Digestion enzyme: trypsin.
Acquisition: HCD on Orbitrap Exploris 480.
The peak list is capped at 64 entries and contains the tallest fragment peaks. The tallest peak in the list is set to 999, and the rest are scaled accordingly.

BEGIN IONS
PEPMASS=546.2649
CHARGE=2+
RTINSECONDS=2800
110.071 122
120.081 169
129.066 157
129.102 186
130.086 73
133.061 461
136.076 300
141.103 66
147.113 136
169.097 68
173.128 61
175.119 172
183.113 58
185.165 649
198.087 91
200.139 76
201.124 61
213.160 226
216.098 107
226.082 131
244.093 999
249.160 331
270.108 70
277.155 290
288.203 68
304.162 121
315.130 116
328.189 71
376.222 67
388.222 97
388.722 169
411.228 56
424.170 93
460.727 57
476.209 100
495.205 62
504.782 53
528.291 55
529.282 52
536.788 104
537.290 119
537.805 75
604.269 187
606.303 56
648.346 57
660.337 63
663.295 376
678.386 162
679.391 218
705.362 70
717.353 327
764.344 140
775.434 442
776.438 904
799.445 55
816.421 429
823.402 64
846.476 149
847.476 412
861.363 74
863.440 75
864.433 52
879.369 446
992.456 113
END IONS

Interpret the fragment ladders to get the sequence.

The precursor has m/z 546.2649 and charge 2+, which gives a neutral mass of 1090.515 Da.

y series, read from the C-terminus, beginning at water plus a proton (19.018):
y1 147.113: +128.095 = K
y3 424.170: +277.057 = a gap that may be C(+45.99) + Q (this step gives no order)
y4 495.205: +71.035 = A
y6 663.295: +168.090 = a gap that may be A + P (this step gives no order)
y7 764.344: +101.049 = T
y8 879.369: +115.025 = D
y9 992.456: +113.087 = L/I
Difference between MH+ and the last y ion: 99.07 = V

With a proton (1.007) as the starting point, the b ladder from the N-terminus reads:
b2 213.160: +212.153 = a gap that may be L/I + V (this step gives no order)
b3 328.189: +115.029 = D

What the steps support is VLDT{168.090}A{277.057}K; they leave the rest open. Each L may be isoleucine.

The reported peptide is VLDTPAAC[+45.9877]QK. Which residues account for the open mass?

PA weighs 168.090, for the gap of 168.090.
C[+45.9877]Q weighs 277.055, for the gap of 277.057.
Total: 1090.515 Da calculated, 1090.515 Da from the precursor.

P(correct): 99%
Assigned peaks: 129.10 -> y1-H2O | 130.09 -> y1-NH3 | 147.11 -> y1 | 185.17 -> a2 | 213.16 -> b2 | 328.19 -> b3 | 411.23 -> b4-H2O | 424.17 -> y3 | 495.21 -> y4 | 663.30 -> y6 | 764.34 -> y7 | 861.36 -> y8-H2O | 879.37 -> y8 | 992.46 -> y9
Another precursor seems to contribute: YLVIQGDER, 2+, precursor 546.79. Ions: 175.12 -> y1 | 277.16 -> b2 | 304.16 -> y2 | 376.22 -> b3 | 476.21 -> y4 | 604.27 -> y5 | 717.35 -> y6 | 816.42 -> y7